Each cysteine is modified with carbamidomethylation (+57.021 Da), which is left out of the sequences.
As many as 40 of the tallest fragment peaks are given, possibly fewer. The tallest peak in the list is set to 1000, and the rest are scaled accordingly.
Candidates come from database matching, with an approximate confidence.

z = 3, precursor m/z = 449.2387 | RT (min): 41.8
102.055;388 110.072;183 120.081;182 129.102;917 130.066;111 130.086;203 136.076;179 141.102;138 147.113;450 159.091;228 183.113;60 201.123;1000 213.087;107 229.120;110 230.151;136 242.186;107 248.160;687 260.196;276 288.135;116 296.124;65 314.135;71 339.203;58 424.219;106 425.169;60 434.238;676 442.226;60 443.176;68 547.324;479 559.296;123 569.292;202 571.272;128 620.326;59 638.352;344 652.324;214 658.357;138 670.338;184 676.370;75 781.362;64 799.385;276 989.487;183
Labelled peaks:
147.113	y1
248.160	y2
434.238	y3
547.324	y4
676.370	y5
989.487	y8
559.296	y9 2+
229.120	b2
569.292	b5
670.338	b6
799.385	b7
129.102	y1-H2O
130.086	y1-NH3
230.151	y2-H2O
658.357	y5-H2O
339.203	b3-H2O
652.324	b6-H2O
781.362	b7-H2O
201.123	a2
213.087	internal PD
242.186	internal LK
288.135	internal WT
296.124	internal PDT-H2O
314.135	internal PDT
442.226	internal KPDT
443.176	internal PDTE
102.055	E immonium
159.091	W immonium
Candidate: N(+0.98)LKPDTEIWTK
Est. probability: 0.99
Next best: -
Modified residues: deamidation on N1
Chemical formula: C61H96N14O20
Error: +1.3 ppm
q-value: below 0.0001
Order not shown by the fragments: N1-L2, P4-D5

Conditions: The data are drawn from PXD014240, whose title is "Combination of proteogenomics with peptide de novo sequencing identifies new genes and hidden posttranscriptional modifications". Sampled organism(s): Sordaria macrospora. Sample conditions: strain: R19027 (wild type); genotype: wild type; genome: PRJNA391581; material: mycelium; time: 7 days; medium: BMM liquid medium; method: trypsin digestion, pH 8. The peptides come from proteins digested with trypsin.